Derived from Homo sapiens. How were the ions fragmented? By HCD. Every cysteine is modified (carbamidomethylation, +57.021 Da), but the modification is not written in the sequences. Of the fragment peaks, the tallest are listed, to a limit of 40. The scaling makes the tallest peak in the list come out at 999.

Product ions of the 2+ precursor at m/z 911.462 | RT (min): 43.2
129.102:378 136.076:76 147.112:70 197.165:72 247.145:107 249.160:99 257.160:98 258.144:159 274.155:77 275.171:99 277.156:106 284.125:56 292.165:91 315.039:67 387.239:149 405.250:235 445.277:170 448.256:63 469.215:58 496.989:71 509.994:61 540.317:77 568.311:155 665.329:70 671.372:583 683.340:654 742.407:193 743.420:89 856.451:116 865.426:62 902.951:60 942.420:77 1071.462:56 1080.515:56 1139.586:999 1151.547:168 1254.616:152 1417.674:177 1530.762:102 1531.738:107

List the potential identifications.
1. KYIYDPWNAPEGIQK [99%]

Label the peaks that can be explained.
  147.112 y1
  275.171 y2
  445.277 y4
  671.372 y6
  742.407 y7
  856.451 y8
  1139.586 y10
  1254.616 y11
  1417.674 y12
  1530.762 y13
  292.165 b2
  405.250 b3
  568.311 b4
  683.340 b5
  1080.515 b8
  1151.547 b9
  129.102 y1-H2O
  257.160 y2-H2O
  258.144 y2-NH3
  274.155 b2-H2O
  387.239 b3-H2O
  665.329 b5-H2O
  540.317 a4
  902.951 precursor-NH3²⁺
  249.160 internal-YI-CO
  277.156 internal-YI
  284.125 internal-PEG
  136.076 imm Y